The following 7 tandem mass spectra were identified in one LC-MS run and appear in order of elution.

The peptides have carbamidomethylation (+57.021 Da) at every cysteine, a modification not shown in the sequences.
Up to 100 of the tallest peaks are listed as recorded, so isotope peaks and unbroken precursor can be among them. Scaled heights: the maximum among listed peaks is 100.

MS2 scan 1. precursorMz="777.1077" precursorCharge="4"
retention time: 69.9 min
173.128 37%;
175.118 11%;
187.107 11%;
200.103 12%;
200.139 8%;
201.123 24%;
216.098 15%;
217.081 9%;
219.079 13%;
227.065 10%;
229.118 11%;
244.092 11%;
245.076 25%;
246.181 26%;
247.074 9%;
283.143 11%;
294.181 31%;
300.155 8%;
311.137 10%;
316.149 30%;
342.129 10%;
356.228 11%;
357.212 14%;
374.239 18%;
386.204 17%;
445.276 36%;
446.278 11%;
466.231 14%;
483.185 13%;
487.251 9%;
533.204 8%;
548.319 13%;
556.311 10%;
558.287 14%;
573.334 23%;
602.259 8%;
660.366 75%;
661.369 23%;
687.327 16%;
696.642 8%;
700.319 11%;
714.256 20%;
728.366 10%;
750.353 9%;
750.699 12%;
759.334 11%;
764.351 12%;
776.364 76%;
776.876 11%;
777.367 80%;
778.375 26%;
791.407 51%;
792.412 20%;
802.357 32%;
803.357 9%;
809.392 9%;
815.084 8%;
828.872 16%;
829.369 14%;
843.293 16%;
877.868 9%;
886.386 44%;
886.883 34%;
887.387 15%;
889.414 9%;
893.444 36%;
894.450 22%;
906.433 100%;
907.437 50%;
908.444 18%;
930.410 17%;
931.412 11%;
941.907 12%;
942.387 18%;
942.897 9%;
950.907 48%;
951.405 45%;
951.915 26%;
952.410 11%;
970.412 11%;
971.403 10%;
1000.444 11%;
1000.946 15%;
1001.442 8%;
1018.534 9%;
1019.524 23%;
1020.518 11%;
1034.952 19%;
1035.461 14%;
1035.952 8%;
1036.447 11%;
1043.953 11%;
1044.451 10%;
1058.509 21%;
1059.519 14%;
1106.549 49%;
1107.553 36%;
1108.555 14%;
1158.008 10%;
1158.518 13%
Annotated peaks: 246.18 y2 | 374.24 y3 | 445.28 y4 | 573.33 y5 | 660.37 y6 | 791.41 y7 | 906.43 y8 | 1019.52 y9 | 1106.55 y10 | 386.20 b4 | 487.25 b5 | 558.29 b6 | 687.33 b7 | 802.36 b8 | 930.41 b9 | 1058.51 b10 | 700.32 b13 2+ | 764.35 b14 2+ | 828.87 b15 2+ | 886.39 b16 2+ | 950.91 b17 2+ | 1000.44 b18 2+ | 1043.95 b19 2+ | 1158.01 b21 2+ | 356.23 y3-H2O | 357.21 y3-NH3 | 556.31 y5-NH3 | 889.41 y8-NH3 | 877.87 b16-NH3 2+ | 941.91 b17-H2O 2+ | 942.39 b17-NH3 2+ | 1034.95 b19-H2O 2+ | 173.13 int(SL-CO) | 187.11 int(VS) | 200.10 int(QA) | 200.14 int(AK) | 201.12 int(SL) | 216.10 int(SQ) | 217.08 int(DT) | 219.08 int(MS) | 227.07 int(ED-H2O) | 229.12 int(EV) | 244.09 int(DQ) | 245.08 int(ED) | 247.07 int(DM) | 316.15 int(EVS) | 342.13 int(PED) | 714.26 int(PEDQED) | 446.28 y4 isotope | 661.37 y6 isotope | 792.41 y7 isotope | 803.36 b8 isotope | 829.37 b15 2+ isotope | 886.88 b16 2+ isotope | 887.39 b16 2+ 2nd isotope | 907.44 y8 isotope | 908.44 y8 2nd isotope | 931.41 b9 isotope | 942.90 b17-NH3 2+ isotope | 951.41 b17 2+ isotope | 951.92 b17 2+ 2nd isotope | 952.41 b17 2+ 3rd isotope | 1000.95 b18 2+ isotope | 1001.44 b18 2+ 2nd isotope | 1035.46 b19-H2O 2+ isotope | 1044.45 b19 2+ isotope | 1059.52 b10 isotope | 1107.55 y10 isotope | 1108.56 y10 2nd isotope | 1158.52 b21 2+ isotope
Assignment: AAKDTAEDQKPEDQEDEVSLDMSQAQVK
Est. probability: 99%
Theoretical neutral mass: 3104.4092 Da | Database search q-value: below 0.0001 | Neutral mass: 3104.402 Da

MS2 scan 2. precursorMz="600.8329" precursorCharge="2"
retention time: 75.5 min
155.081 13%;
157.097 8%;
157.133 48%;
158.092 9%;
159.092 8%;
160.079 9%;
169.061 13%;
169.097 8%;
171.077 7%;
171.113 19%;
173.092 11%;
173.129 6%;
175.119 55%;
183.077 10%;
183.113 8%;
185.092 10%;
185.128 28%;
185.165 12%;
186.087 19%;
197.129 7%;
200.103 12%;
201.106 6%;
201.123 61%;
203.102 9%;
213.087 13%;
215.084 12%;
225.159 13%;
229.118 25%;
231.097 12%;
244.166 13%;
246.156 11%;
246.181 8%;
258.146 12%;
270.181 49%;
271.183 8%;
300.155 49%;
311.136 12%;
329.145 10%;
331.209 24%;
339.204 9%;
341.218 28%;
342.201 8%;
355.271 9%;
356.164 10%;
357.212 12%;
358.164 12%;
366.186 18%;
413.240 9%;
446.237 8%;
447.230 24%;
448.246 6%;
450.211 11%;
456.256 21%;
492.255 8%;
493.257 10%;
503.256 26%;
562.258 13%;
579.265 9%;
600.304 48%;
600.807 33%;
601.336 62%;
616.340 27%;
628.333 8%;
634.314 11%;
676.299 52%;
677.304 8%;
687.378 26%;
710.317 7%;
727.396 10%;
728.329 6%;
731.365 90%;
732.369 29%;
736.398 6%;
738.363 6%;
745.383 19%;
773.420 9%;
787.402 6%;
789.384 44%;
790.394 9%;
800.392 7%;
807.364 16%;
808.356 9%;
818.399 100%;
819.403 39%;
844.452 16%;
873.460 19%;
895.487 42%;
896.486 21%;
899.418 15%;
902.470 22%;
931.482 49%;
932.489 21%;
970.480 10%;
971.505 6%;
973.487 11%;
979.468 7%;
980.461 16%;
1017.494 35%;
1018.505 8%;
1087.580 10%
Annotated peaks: 175.12 y1 | 634.31 y6 | 731.37 y7 | 366.19 y7 2+ | 818.40 y8 | 931.48 y9 | 1087.58 y11 | 171.11 b2 | 270.18 b3 | 158.09 y1-NH3 | 800.39 y8-H2O | 258.15 int(SGL) | 329.15 int(SPSG) | 357.21 int(GVIS) | 271.18 b3 isotope | 732.37 y7 isotope | 819.40 y8 isotope | 932.49 y9 isotope
Assignment: LGVISPSGLSDR
Est. probability: 99%
Theoretical neutral mass: 1199.6510 Da | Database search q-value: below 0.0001 | Neutral mass: 1199.651 Da
Likely interfering peptide: ALDLLNDSNAR/2 at m/z 601.31, with 185.13 b2 | 246.16 y2 | 300.16 b3 | 413.24 b4 | 447.23 y4 | 562.26 y5 | 676.30 y6 | 789.38 y7 | 902.47 y8 | 1017.49 y9

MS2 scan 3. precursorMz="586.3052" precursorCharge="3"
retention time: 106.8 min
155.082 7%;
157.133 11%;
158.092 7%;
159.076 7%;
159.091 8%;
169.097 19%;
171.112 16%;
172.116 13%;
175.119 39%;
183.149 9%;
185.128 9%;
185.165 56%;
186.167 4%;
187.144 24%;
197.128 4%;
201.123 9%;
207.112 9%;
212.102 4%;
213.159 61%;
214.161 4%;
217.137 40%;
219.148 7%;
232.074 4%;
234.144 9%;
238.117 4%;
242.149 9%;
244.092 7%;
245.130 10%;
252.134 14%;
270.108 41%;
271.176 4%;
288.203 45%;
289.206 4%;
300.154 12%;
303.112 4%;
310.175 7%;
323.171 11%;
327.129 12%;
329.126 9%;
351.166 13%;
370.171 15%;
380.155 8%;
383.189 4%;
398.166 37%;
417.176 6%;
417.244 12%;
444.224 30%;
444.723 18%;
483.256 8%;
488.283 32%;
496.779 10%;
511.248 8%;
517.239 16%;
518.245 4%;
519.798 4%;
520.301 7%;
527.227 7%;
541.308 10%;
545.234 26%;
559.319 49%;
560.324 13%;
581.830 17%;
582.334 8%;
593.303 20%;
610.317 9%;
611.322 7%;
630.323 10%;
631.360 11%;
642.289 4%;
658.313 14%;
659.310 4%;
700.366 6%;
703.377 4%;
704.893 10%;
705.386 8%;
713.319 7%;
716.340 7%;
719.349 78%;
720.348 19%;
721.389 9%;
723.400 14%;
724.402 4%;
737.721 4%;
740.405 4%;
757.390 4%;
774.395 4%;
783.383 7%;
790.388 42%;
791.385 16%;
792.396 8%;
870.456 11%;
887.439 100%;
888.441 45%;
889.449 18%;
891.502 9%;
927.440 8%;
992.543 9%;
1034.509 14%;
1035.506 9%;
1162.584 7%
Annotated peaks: 175.12 y1 | 288.20 y2 | 417.24 y3 | 488.28 y4 | 559.32 y5 | 719.35 y6 | 790.39 y7 | 887.44 y8 | 444.22 y8 2+ | 1034.51 y9 | 716.34 y14 2+ | 213.16 b2 | 723.40 b8 | 158.09 y1-NH3 | 271.18 y2-NH3 | 541.31 y5-H2O | 705.39 b8-H2O | 185.17 a2 | 155.08 int(PG) | 169.10 int(PA) | 232.07 int(AC) | 244.09 int(DGA) | 245.13 int(FP) | 270.11 int(PGD) | 303.11 int(ACA) | 327.13 int(PGDG) | 329.13 int(PAC) | 383.19 int(LPGD) | 398.17 int(PGDGA) | 545.23 int(PGDGAF) | 186.17 a2 isotope | 214.16 b2 isotope | 289.21 y2 isotope | 444.72 y8 2+ isotope | 560.32 y5 isotope | 720.35 y6 isotope | 724.40 b8 isotope | 791.39 y7 isotope | 888.44 y8 isotope | 889.45 y8 2nd isotope | 1035.51 y9 isotope
Assignment: LVLPGDGAFPACAAELR
Est. probability: 99%
Theoretical neutral mass: 1755.8978 Da | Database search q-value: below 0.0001 | Neutral mass: 1755.894 Da

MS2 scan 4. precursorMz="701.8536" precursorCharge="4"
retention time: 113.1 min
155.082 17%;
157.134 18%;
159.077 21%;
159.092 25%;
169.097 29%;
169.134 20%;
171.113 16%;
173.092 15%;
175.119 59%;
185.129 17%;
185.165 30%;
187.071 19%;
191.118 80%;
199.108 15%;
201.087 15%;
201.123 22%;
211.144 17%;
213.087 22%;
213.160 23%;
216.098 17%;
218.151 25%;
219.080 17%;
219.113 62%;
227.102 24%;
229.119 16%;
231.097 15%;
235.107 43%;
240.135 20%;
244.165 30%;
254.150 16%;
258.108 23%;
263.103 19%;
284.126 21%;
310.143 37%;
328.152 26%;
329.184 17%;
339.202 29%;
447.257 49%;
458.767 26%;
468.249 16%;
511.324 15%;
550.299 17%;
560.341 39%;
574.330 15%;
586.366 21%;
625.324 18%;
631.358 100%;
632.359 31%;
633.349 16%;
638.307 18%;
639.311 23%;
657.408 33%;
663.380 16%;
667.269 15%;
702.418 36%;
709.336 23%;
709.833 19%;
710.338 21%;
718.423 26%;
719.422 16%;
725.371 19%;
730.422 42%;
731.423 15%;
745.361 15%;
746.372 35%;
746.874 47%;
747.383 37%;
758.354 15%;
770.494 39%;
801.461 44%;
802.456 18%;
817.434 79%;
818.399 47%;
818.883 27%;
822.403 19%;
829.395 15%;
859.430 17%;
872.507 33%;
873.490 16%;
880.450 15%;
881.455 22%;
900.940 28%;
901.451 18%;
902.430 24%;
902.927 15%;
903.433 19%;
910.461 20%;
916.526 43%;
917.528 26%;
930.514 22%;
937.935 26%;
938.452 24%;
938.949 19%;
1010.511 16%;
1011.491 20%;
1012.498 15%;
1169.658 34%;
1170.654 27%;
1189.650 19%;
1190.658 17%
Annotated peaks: 218.15 y2 | 447.26 y4 | 560.34 y5 | 817.43 y8 | 930.51 y9 | 1169.66 y12 | 219.11 b2 | 902.43 b17 2+ | 937.94 b18 2+ | 201.12 y2-NH3 | 329.18 y3-NH3 | 191.12 a2 | 216.10 int(ASG) | 240.14 int(PAA) | 258.11 int(DAA) | 284.13 int(DPA) | 468.25 int(PAAID) | 159.09 immonium W | 902.93 b17 2+ isotope | 903.43 b17 2+ 2nd isotope | 1170.65 y12 isotope
Assignment: FAASGWHVIEIDGHDPAAIDAALTQAK
Est. probability: 90%
Theoretical neutral mass: 2803.3929 Da | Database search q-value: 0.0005 | Neutral mass: 2803.385 Da

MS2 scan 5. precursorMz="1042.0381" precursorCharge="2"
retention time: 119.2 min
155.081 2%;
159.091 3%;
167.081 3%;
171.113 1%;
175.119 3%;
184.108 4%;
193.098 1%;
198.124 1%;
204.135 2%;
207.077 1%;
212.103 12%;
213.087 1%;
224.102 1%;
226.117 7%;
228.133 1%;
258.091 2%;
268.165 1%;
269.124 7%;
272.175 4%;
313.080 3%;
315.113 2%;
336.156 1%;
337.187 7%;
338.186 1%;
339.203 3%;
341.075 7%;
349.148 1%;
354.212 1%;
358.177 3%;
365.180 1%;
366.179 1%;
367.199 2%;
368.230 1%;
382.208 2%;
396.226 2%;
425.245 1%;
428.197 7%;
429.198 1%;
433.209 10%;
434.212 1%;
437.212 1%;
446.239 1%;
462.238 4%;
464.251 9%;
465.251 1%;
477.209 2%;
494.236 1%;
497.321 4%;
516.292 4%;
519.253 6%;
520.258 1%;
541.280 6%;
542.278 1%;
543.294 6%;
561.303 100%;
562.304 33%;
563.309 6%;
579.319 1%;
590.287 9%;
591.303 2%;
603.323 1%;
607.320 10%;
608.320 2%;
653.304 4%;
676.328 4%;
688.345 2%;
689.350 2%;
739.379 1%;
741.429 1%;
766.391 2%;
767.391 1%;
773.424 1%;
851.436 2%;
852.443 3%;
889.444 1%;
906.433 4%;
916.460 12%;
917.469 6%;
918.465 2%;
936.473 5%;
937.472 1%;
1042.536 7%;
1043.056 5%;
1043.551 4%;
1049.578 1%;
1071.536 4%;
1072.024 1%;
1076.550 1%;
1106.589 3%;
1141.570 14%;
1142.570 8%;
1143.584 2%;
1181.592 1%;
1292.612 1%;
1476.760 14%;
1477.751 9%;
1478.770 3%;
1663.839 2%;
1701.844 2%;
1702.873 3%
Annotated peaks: 204.14 y2 | 367.20 y3 | 464.25 y4 | 561.30 y5 | 676.33 y6 | 936.47 y8 | 1049.58 y9 | 1476.76 y13 | 1701.84 y16 | 851.44 y16 2+ | 171.11 b2 | 268.17 b3 | 382.21 b4 | 607.32 b7 | 446.24 y4-H2O | 365.18 b4-NH3 | 462.24 b5-NH3 | 519.25 b6-NH3 | 590.29 b7-NH3 | 354.21 a4 | 155.08 int(GP) | 184.11 int(PN-CO) | 212.10 int(PN) | 213.09 int(DP) | 226.12 int(PGA) | 258.09 int(PC) | 269.12 int(GPN) | 315.11 int(PCG) | 358.18 int(PPY) | 366.18 int(GPNP) | 428.20 int(PCGL) | 437.21 int(PNPGA) | 541.28 int(PCGLI) | 688.35 int(PCGLIF) | 429.20 int(PCGL) isotope | 465.25 y4 isotope | 520.26 b6-NH3 isotope | 562.30 y5 isotope | 563.31 y5 2nd isotope | 608.32 b7 isotope | 689.35 int(PCGLIF) isotope | 937.47 y8 isotope
Assignment: LGPNPGAPCGLIFLDPPYGK
Est. probability: 99%
Theoretical neutral mass: 2082.0608 Da | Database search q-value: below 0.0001 | Neutral mass: 2082.062 Da

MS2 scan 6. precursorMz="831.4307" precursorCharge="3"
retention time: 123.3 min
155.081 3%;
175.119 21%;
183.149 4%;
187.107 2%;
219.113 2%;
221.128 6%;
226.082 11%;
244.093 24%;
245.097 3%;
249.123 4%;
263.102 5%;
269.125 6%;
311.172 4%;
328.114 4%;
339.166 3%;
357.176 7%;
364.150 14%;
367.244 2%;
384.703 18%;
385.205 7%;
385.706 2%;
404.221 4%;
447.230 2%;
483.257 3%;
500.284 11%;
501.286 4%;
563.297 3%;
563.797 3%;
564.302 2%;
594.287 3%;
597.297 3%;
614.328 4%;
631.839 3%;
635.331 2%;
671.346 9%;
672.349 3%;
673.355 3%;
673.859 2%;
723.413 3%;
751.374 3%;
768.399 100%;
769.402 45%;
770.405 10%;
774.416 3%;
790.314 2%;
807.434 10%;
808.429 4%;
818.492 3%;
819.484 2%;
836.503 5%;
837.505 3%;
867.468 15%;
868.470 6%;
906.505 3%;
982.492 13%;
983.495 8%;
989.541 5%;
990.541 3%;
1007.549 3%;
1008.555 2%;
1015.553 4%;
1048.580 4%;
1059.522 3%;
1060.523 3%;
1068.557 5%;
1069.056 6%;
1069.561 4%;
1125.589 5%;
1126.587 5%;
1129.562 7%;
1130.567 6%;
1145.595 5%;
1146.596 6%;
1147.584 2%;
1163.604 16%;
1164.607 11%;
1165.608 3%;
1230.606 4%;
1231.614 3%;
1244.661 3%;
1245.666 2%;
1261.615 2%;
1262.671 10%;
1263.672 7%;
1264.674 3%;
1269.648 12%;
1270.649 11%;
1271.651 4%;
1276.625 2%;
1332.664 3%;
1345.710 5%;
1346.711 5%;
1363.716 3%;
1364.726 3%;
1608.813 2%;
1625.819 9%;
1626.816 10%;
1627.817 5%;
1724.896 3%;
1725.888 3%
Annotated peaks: 175.12 y1 | 500.28 y4 | 614.33 y5 | 671.35 y6 | 768.40 y7 | 384.70 y7 2+ | 867.47 y8 | 982.49 y9 | 1129.56 y10 | 1230.61 y11 | 1068.56 y19 2+ | 244.09 b2 | 357.18 b3 | 723.41 b6 | 836.50 b7 | 1048.58 b9 | 1163.60 b10 | 1262.67 b11 | 631.84 b11 2+ | 1363.72 b12 | 1625.82 b14 | 1724.90 b15 | 483.26 y4-NH3 | 597.30 y5-NH3 | 751.37 y7-NH3 | 226.08 b2-H2O | 339.17 b3-H2O | 818.49 b7-H2O | 1145.60 b10-H2O | 1244.66 b11-H2O | 1345.71 b12-H2O | 155.08 int(PG) | 221.13 int(TF-CO) | 249.12 int(TF) | 263.10 int(FD) | 269.13 int(PGN) | 328.11 int(PDD) | 364.15 int(TFD) | 367.24 int(PIR) | 594.29 int(PGNPLD) | 245.10 b2 isotope | 385.21 y7 2+ isotope | 385.71 y7 2+ 2nd isotope | 501.29 y4 isotope | 672.35 y6 isotope | 769.40 y7 isotope | 770.41 y7 2nd isotope | 837.51 b7 isotope | 868.47 y8 isotope | 983.50 y9 isotope | 1069.06 y19 2+ isotope | 1069.56 y19 2+ 2nd isotope | 1130.57 y10 isotope | 1146.60 b10-H2O isotope | 1164.61 b10 isotope | 1165.61 b10 2nd isotope | 1231.61 y11 isotope | 1245.67 b11-H2O isotope | 1263.67 b11 isotope | 1264.67 b11 2nd isotope | 1346.71 b12-H2O isotope | 1364.73 b12 isotope | 1626.82 b14 isotope | 1627.82 b14 2nd isotope | 1725.89 b15 isotope
Assignment: ENLPIRLPDDVTFDVPGNPLDR
Est. probability: 99%
Theoretical neutral mass: 2491.2707 Da | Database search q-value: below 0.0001 | Neutral mass: 2491.270 Da

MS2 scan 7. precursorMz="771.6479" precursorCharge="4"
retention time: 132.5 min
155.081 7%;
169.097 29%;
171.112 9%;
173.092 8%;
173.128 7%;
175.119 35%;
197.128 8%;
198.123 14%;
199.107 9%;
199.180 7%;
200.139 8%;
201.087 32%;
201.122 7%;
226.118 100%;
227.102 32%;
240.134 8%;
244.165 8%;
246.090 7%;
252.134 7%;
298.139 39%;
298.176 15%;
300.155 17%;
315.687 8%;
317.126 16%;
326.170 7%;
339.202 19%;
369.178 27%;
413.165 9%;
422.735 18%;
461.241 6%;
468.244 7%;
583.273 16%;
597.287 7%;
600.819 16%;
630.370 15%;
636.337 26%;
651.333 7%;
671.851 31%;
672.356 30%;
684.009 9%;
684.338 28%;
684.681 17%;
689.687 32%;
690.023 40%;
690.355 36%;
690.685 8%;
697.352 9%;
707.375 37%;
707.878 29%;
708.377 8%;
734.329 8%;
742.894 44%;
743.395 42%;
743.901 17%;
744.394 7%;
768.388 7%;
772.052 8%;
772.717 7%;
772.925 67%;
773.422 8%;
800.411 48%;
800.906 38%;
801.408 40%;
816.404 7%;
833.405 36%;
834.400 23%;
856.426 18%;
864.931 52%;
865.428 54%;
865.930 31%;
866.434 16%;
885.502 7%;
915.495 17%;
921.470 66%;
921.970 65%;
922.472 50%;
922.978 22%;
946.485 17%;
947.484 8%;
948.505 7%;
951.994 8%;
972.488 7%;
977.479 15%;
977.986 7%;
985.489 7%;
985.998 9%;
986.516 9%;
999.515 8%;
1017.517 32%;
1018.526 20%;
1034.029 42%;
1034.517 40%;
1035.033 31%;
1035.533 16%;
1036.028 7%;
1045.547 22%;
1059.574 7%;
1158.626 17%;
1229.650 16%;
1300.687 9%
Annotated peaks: 175.12 y1 | 630.37 y5 | 315.69 y5 2+ | 422.74 y7 2+ | 600.82 y11 2+ | 636.34 y12 2+ | 671.85 y13 2+ | 707.38 y14 2+ | 742.89 y15 2+ | 800.41 y16 2+ | 864.93 y17 2+ | 921.47 y18 2+ | 985.49 y19 2+ | 1034.03 y20 2+ | 689.69 y20 3+ | 697.35 y27 4+ | 197.13 b2 | 298.18 b3 | 833.41 b8 | 946.49 b9 | 1017.52 b10 | 856.43 y17-NH3 2+ | 999.52 b10-H2O | 169.10 int(AP) | 171.11 int(GL) | 173.09 int(EA-CO) | 173.13 int(TV-CO) | 198.12 int(PQ-CO) | 199.11 int(PT) | 201.09 int(EA) | 201.12 int(TV) | 226.12 int(PQ) | 300.16 int(DLA) | 339.20 int(PQL) | 461.24 int(PTVY) | 468.24 int(PQLE) | 583.27 int(PQLED) | 672.36 y13 2+ isotope | 690.02 y20 3+ isotope | 690.36 y20 3+ 2nd isotope | 690.69 y20 3+ 3rd isotope | 707.88 y14 2+ isotope | 708.38 y14 2+ 2nd isotope | 743.40 y15 2+ isotope | 743.90 y15 2+ 2nd isotope | 800.91 y16 2+ isotope | 801.41 y16 2+ 2nd isotope | 865.43 y17 2+ isotope | 865.93 y17 2+ 2nd isotope | 866.43 y17 2+ 3rd isotope | 921.97 y18 2+ isotope | 922.47 y18 2+ 2nd isotope | 922.98 y18 2+ 3rd isotope | 947.48 b9 isotope | 986.00 y19 2+ isotope | 1018.53 b10 isotope
Assignment: VPTVYGTDLAPQLEDAAAAAGLDVDEAVRR
Est. probability: 99%
Theoretical neutral mass: 3082.5571 Da | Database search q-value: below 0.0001 | Neutral mass: 3082.562 Da

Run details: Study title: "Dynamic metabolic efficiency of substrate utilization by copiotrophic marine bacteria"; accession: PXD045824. Organisms in this study: Alteromonas macleodii and Ruegeria pomeroyi DSS-3. Conditions of this sample: strain: DSS-3; material: cells; medium: acetate. For digestion, trypsin was used. The instrument used was Orbitrap Fusion.